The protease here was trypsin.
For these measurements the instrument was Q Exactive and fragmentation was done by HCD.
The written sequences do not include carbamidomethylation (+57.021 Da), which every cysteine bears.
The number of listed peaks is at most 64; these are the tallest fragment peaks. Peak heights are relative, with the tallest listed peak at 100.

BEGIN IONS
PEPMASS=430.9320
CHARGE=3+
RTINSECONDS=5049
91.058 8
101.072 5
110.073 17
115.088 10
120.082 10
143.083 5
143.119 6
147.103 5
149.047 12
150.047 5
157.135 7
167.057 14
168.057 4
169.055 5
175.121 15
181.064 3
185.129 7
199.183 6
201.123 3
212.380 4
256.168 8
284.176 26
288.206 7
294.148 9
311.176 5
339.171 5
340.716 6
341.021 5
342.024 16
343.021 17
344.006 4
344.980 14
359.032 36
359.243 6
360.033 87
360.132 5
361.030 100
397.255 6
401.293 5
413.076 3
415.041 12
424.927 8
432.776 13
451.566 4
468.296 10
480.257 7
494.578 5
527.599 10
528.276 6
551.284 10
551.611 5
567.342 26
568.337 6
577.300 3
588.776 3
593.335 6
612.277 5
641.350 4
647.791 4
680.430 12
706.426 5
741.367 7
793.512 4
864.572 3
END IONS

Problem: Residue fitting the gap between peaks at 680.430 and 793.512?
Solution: A gap of 113.082 fits leucine or isoleucine (L/I), residue mass 113.084.

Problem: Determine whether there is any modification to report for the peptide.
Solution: No reportable modification.

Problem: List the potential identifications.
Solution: QNLAALLHAIAR
Match probability: 99%
Close rivals: none found

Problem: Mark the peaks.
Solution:
175.121	y1
359.243	y3
567.342	y5
284.176	y5++
680.430	y6
340.716	y6++
793.512	y7
397.255	y7++
432.776	y8++
468.296	y9++
339.171	b3-NH3
480.257	b5-H2O
706.426	b7-H2O
101.072	a1
424.927	precursor-H2O+++
256.168	int. LAA
110.073	immonium H

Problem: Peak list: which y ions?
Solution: y1, y3, y5, y6, y7, y8 and y9.

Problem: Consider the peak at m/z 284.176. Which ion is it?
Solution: The peak at m/z 284.176 is the ion y5++, which here means the last 5 residues (HAIAR), charge 2+.

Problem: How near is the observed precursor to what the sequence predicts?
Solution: Referenced to the computed m/z of 430.9262, the error is +13.4 ppm.